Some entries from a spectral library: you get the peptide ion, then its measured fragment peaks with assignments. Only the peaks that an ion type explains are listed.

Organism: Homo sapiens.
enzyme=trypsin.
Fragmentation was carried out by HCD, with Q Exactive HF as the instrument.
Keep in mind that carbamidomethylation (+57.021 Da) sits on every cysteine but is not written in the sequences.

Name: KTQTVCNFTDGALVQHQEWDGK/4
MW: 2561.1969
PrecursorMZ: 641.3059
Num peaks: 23
120.081 100 immonium F
129.102 57 y1-H2O
130.086 14 y1-NH3
133.043 25 immonium C(cam)
147.113 28 y1
204.134 53 y2
244.093 23 int. DGA
301.151 40 y3-H2O
319.161 17 y3
357.177 28 int. DGAL
505.239 18 y4
540.315 16 b5-H2O
558.325 33 b5
620.309 17 y10^2
684.339 35 y12^2
718.354 15 b6
741.852 46 y13^2
792.376 33 y14^2
832.398 35 b7
899.401 28 y7
1010.436 15 y8-NH3
1027.459 21 y8
1126.527 19 y9
Confidence: confident, 99%